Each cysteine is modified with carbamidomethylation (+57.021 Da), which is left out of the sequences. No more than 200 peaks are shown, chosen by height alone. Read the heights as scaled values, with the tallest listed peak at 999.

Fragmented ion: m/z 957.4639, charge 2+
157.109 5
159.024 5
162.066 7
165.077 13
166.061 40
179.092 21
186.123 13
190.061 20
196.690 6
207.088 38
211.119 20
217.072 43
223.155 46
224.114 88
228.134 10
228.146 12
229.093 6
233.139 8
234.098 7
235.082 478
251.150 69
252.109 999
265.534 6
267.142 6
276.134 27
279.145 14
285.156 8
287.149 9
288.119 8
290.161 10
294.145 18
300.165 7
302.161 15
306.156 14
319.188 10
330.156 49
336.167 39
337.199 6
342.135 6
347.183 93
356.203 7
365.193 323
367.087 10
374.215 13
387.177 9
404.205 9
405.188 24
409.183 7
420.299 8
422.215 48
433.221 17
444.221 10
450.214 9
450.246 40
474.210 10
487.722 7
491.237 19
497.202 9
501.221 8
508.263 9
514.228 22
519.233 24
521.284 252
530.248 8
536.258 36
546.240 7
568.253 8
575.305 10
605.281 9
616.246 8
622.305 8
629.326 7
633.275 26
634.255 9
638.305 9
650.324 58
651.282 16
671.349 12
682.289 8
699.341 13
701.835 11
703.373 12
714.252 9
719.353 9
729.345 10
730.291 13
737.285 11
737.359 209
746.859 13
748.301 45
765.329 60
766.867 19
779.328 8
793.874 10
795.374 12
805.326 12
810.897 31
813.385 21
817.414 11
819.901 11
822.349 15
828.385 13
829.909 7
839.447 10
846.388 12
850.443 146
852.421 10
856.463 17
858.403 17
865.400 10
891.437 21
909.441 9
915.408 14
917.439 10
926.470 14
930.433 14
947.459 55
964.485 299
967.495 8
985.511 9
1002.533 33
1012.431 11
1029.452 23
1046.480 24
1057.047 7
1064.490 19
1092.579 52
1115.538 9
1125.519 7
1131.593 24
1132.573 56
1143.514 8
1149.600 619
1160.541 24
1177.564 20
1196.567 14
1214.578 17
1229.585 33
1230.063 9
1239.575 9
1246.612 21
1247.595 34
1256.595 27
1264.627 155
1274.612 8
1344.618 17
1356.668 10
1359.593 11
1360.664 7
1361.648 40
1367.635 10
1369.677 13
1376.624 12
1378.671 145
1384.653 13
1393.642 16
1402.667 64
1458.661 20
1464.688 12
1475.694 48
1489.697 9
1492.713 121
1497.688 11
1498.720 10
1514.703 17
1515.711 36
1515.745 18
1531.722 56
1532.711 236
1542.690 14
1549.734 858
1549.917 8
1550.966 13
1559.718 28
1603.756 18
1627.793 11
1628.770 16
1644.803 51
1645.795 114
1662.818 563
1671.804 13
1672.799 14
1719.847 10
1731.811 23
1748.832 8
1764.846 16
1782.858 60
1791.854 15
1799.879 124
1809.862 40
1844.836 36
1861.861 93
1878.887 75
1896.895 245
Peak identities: 294.15 (y2); 450.25 (y3); 521.28 (y4); 650.32 (y5); 737.36 (y6); 850.44 (y7); 964.49 (y8); 1092.58 (y9); 1149.60 (y10); 575.31 (y10 2+); 1378.67 (y12); 1492.71 (y13); 746.86 (y13 2+); 1549.73 (y14); 1662.82 (y15); 1799.88 (y16); 252.11 (b2); 365.19 (b3); 422.22 (b4); 536.26 (b5); 765.33 (b7); 822.35 (b8); 1064.49 (b10); 1177.56 (b11); 1393.64 (b13); 1464.69 (b14); 810.90 (b15 2+); 1748.83 (b16); 276.13 (y2-H2O); 433.22 (y3-NH3); 719.35 (y6-H2O); 947.46 (y8-NH3); 1131.59 (y10-H2O); 1132.57 (y10-NH3); 1360.66 (y12-H2O); 1361.65 (y12-NH3); 1475.69 (y13-NH3); 1531.72 (y14-H2O); 1532.71 (y14-NH3); 1644.80 (y15-H2O); 1645.80 (y15-NH3); 1782.86 (y16-NH3); 891.44 (y16-H2O 2+); 234.10 (b2-H2O); 235.08 (b2-NH3); 347.18 (b3-H2O); 404.21 (b4-H2O); 405.19 (b4-NH3); 519.23 (b5-NH3); 633.28 (b6-NH3); 748.30 (b7-NH3); 805.33 (b8-NH3); 1046.48 (b10-H2O); 1160.54 (b11-NH3); 1376.62 (b13-NH3); 1603.76 (b15-NH3); 1731.81 (b16-NH3); 224.11 (a2); 337.20 (a3); 508.26 (a5); 186.12 (int GK); 223.16 (int HL-CO); 228.13 (int NL); 228.15 (int AR); 229.09 (int NN); 251.15 (int HL); 285.16 (int LGN); 288.12 (int SEA); 300.17 (int GKN); 356.20 (int ARQ); 444.22 (int SEAR)
Sequences that fit: {"NHLGNNDGKNLSEARQF": "99%"}
Elemental formula: C79H124N28O28
Monoisotopic mass: 1912.9140 Da
Error: -0.4 ppm
Bond coverage: 15 of 16
Species: Caenorhabditis elegans
Stretches of unproven order: N6-D7

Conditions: The sample originates from Caenorhabditis elegans. The sample: strain: syp-4::ha(ie29); gfp::cosa-1(meIs8); genotype: HA-tagged SYP-4, GFP-tagged COSA-1; material: meiotic nuclei from germline; time: young adult (48 hours after L1); medium: peptone-enriched nematode growth medium with E. coli OP50; treatment: bait: anti-HA antibody (SYP-4::HA); extract: anti-HA immunoprecipitation, in-gel digestion. The protease used was chymotrypsin.